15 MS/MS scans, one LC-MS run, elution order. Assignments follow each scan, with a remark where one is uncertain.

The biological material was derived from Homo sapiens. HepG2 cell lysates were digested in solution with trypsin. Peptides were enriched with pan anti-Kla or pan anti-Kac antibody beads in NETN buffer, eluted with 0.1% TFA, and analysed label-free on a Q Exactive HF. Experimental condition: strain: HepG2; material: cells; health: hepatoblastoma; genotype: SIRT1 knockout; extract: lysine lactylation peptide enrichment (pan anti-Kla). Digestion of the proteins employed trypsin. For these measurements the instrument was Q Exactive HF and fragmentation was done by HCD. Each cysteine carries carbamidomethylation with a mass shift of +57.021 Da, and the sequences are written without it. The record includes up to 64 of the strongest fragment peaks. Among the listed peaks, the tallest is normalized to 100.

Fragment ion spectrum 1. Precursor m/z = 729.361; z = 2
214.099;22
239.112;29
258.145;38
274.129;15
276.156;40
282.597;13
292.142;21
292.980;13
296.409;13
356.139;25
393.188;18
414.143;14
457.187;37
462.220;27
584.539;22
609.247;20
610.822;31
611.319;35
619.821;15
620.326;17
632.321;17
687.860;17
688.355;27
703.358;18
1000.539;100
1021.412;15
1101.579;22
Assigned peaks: y2 +EK 276.156; y4 +GE 462.220; y6 +AV 632.321; y7 +A 703.358; y9 +PK(+72.02) 1000.539; y10 +T 1101.579; y11^2 +H 619.821; b3 +AM(+15.99)H 356.139; b4 +T 457.187; y2-H2O 258.145; y11-H2O^2 610.822; b3-CH4SO 292.142; b4-CH4SO 393.188; internal HT 239.112; y11-H2O^2 isotope 611.319; y11^2 isotope 620.326
Possible peptides:
1. AM(+15.99)HTPK(+72.02)AAVGEEK with an M+1 precursor (90%)
Intensity explained: 72%
Source protein: Proliferation marker protein Ki-67 (MKI67, P46013)
Protein positions: 1903-1915
Observed mass: 1456.707 Da (M+1 peak)

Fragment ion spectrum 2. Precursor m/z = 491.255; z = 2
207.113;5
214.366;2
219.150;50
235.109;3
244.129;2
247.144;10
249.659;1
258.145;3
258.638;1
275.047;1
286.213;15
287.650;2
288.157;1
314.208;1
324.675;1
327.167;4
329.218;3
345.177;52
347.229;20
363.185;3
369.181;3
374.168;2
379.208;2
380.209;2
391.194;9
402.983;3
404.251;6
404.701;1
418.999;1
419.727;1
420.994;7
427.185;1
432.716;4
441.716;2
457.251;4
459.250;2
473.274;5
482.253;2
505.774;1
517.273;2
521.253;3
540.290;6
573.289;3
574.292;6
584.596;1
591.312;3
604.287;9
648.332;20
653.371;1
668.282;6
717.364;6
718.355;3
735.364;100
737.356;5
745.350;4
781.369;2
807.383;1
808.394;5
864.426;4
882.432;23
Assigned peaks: y5 648.332; y6 +S 735.364; y7 +F 882.432; y7^2 441.716; b2 +VF 247.144; b4 +SG 391.194; b5 +K(+72.02) 591.312; b7 +SE 807.383; y3-NH3 374.168; y7-H2O 864.426; y7-H2O^2 432.716; b5-NH3 574.292; b5-NH3^2 287.650; a2 219.150; p-H2O^2 482.253; internal FS-CO 207.113; internal FS 235.109; internal GK(+72.02) 258.145; internal K(+72.02)S 288.157; internal SGK(+72.02)-H2O 327.167; internal SGK(+72.02) 345.177
Possible peptides:
1. VFSGK(+72.02)SER (75%)
2. anything else (25%)
Observed mass: 980.495 Da

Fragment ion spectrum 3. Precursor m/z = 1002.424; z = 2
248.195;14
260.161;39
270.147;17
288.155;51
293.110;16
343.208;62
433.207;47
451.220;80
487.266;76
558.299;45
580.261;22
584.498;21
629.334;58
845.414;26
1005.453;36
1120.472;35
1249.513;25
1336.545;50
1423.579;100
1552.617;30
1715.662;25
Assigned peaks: y3 +PAR 343.208; y5 +GS 487.266; y6 +A 558.299; y7 +A 629.334; y9 +SE 845.414; y10 +C 1005.453; y11 +D 1120.472; y12 +E 1249.513; y13 +S 1336.545; y14 +S 1423.579; y15 +E 1552.617; y16 +Y 1715.662; b2 +K(+72.02)S 288.155; b3 +Y 451.220; b4 +E 580.261; b2-H2O 270.147; b3-H2O 433.207; a2 260.161
Possible peptides:
1. K(+72.02)SYESSEDCSEAAGSPAR with an M+1 precursor (90%)
Intensity explained: 94%
Source protein: RNA demethylase ALKBH5 (ALKBH5, Q6P6C2)
Protein positions: 370-387
Observed mass: 2002.833 Da (M+1 peak)

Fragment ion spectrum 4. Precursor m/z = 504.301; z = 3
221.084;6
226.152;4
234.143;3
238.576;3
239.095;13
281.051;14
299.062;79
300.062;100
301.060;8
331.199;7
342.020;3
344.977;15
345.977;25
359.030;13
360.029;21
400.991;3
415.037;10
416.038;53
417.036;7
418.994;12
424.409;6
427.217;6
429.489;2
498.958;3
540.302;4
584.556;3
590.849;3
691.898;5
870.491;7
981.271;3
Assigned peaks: y2 +SK 234.143; y3 +P 331.199; y7 870.491; y12^2 691.898; b2 +KP 226.152; b10^2 590.849
Possible peptides:
1. KPSSLKPEK(+72.02)IPSK (35%)
2. anything else (65%)
Observed mass: 1509.881 Da

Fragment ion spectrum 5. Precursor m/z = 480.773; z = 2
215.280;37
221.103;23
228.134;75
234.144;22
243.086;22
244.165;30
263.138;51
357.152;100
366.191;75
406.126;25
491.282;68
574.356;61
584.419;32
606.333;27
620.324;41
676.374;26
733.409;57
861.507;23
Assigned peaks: y2 +SK 234.144; y4 +GK(+72.02) 491.282; y5 +E 620.324; y6 +I 733.409; b2 +LN 228.134
Possible peptides:
1. LNIEGK(+72.02)SK (75%)
2. anything else (25%)
Observed mass: 959.531 Da

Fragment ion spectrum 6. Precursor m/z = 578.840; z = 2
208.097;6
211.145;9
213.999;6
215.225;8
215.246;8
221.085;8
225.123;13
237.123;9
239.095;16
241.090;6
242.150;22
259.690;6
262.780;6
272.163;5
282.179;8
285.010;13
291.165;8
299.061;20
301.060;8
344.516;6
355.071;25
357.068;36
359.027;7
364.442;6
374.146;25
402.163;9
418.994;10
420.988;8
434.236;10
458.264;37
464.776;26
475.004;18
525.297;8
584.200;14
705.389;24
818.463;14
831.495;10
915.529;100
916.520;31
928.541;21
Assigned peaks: y4 434.236; y6 +AK(+72.02) 705.389; y7 +L 818.463; y8 +P 915.529; y8^2 458.264; b2 +IQ 242.150; b2-NH3 225.123; internal PLA 282.179
Possible peptides:
1. IQPLAK(+72.02)ATSR (40%)
2. anything else (60%)
Observed mass: 1155.665 Da

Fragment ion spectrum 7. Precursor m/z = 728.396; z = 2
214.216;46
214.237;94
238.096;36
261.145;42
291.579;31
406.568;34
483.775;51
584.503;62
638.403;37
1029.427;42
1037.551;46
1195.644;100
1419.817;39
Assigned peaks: y2 +LE 261.145; b5 638.403; b8^2 +QEA 483.775; b11 +ATG 1195.644
Possible peptides:
1. ARPLK(+72.02)QEAATGLE (40%)
2. anything else (60%)
Observed mass: 1454.777 Da

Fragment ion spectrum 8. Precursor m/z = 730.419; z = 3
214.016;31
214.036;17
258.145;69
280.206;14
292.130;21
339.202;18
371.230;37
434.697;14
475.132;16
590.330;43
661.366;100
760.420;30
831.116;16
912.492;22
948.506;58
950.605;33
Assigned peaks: y6 590.330; y7 +A 661.366; y8 +V 760.420; y10 +ST 948.506; b2 +GK(+72.02) 258.145; b3 +I 371.230; b8 950.605; internal QY 292.130; internal PLQ 339.202
Possible peptides:
1. GK(+72.02)IIKPLQYQSTVASGTVAR (40%)
2. anything else (60%)
Observed mass: 2188.235 Da

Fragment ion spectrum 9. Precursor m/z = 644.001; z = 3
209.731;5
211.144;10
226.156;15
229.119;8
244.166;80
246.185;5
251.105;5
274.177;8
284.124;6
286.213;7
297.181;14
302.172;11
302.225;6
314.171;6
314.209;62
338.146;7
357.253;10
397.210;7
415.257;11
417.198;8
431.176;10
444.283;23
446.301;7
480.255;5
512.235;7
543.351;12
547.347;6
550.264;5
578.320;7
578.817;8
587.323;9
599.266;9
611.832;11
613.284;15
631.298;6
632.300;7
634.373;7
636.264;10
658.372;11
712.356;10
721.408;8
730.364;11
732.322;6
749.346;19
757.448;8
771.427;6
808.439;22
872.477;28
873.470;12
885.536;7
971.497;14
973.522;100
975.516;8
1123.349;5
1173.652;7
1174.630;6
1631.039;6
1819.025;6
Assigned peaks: y2 +VK 246.185; y3 +K(+72.02) 446.301; y4 +T 547.347; y4^2 274.177; y5 +S 634.373; y6 +S 721.408; y7 +S 808.439; y8 +Y 971.497; b5 636.264; b6 +L 749.346; b6-NH3 732.322
Possible peptides:
1. DKNDYLPLYSSSTK(+72.02)VK (40%)
2. anything else (60%)
Observed mass: 1928.981 Da

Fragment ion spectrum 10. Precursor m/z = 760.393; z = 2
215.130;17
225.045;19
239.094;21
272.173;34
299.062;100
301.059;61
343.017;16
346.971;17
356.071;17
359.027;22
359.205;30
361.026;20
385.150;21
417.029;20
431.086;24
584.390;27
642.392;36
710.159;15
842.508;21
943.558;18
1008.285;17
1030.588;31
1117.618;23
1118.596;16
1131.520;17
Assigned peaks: y2 +PR 272.173; y3 +S 359.205; y6 +GIL 642.392; y7 +K(+72.02) 842.508; y8 +T 943.558; y9 +S 1030.588; y10 +S 1117.618; b3-H2O 385.150
Possible peptides:
1. ESWSSTK(+72.02)GILSPR (90%)
Intensity explained: 32%
Source protein: Pre-mRNA cleavage complex 2 protein Pcf11 (PCF11, O94913)
Protein positions: 623-635
Observed mass: 1518.771 Da

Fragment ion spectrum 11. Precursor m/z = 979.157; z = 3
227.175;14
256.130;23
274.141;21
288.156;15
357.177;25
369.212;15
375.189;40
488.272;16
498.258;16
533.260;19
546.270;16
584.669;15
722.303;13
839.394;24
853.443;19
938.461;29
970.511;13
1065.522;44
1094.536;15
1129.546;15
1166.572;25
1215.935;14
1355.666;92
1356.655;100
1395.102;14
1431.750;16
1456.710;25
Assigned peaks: y4 498.258; y8 853.443; y10 +PD 1065.522; y10^2 533.260; y11 +T 1166.572; b8 839.394; b9 +V 938.461
Possible peptides:
1. HEVSGETVVFQGGALGK(+72.02)TPDGQGLSTYK with an M+1 precursor (40%)
2. anything else (60%)
Observed mass: 2934.449 Da (M+1 peak)

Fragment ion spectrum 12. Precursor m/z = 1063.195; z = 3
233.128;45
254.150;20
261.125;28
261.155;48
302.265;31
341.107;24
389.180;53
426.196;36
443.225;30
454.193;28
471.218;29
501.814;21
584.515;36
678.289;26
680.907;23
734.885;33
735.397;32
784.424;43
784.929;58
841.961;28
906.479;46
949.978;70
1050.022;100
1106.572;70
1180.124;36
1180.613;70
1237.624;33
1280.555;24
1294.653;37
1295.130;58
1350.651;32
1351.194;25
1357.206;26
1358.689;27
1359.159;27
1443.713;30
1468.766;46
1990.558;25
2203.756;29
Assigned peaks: y3 +GGK 261.155; y9 906.479; y14 1468.766; y14^2 734.885; y15^2 +V 784.424; y18^2 +SED 949.978; y20^2 +SI 1050.022; y21^2 +L 1106.572; y22^2 +F 1180.124; y23^2 +D 1237.624; y24^2 +N 1294.653; y25^2 +Q 1358.689; y27^2 +GL 1443.713; b5 471.218; b4-NH3 341.107; b5-NH3 454.193; a5 443.225; y15^2 isotope 784.929
Possible peptides:
1. GQDGLQNDFLSISEDVPRPPDTVSTGK(+72.02)GGK with an M+1 precursor (35%)
2. anything else (65%)
Observed mass: 3186.563 Da (M+1 peak)

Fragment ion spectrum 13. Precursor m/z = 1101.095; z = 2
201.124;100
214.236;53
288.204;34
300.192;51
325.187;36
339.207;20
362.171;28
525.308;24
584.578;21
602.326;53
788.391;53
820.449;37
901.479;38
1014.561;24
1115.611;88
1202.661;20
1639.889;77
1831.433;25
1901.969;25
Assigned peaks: y2 +IR 288.204; y5 +QGE 602.326; y7 +AD 788.391; y8 +L 901.479; y9 +L 1014.561; y10 +T 1115.611; y14 1639.889; y14^2 820.449; y16 +FD 1901.969; b2 +SL 201.124; b3 +V 300.192; internal PVQ 325.187; internal VFD 362.171
Possible peptides:
1. SLVFDPVQK(+72.02)TLLADQGEIR (90%)
Intensity explained: 80%
Source protein: Metastasis-associated protein MTA2 (MTA2, O94776)
Protein positions: 130-148
Observed mass: 2200.175 Da

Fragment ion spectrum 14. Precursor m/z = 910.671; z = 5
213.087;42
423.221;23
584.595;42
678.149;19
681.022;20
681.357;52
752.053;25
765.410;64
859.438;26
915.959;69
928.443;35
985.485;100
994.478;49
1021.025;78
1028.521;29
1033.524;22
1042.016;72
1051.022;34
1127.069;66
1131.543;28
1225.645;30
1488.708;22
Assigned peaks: y6 765.410; y16^2 915.959; y18^2 +PI 1021.025; y18^3 681.022; y20^2 +PD 1127.069; b17^2 994.478; b18^2 +L 1051.022; y9-NH3 1033.524; b16-H2O^2 928.443; b17-H2O^2 985.485; b18-H2O^2 1042.016; internal PD 213.087; internal PDPI 423.221
Possible peptides:
1. EPILNIHDLTQIHSDM(+15.99)NLPVPDPILLTNSHDGLDGPTYK(+72.02)K (25%)
2. EPILNIHDLTQIHSDM(+15.99)NLPVPDPILLTNSHDGLDGPTYKK(+72.02) (10%)
3. anything else (65%)
The fragments leave the site open.
Observed mass: 4548.319 Da

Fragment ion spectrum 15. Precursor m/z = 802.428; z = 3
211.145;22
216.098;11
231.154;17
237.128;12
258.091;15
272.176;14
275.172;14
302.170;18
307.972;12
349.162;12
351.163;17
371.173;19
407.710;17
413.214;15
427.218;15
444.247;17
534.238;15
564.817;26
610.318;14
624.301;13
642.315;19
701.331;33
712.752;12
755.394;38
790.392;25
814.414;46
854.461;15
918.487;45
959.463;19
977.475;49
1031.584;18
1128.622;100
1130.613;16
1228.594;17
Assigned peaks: y2 +QK 275.172; y8 918.487; y9 +L 1031.584; y10 +P 1128.622; y10^2 564.817; b2 +TK(+72.02) 302.170; b4 +AA 444.247; b6 +PC 701.331; b6^2 351.163; b7 +I 814.414; b7^2 407.710; b8 +Y 977.475; b16^2 959.463; b4-NH3 427.218; internal LP 211.145; internal SQ 216.098; internal PC 258.091; internal PCI 371.173; internal PCIY 534.238
Possible peptides:
1. TK(+72.02)AAPCIYWLPLTDSQIVQK with an M+1 precursor (90%)
Intensity explained: 67%
Source protein: Apoptotic chromatin condensation inducer in the nucleus (ACIN1, Q9UKV3)
Protein positions: 1218-1237
Observed mass: 2404.262 Da (M+1 peak)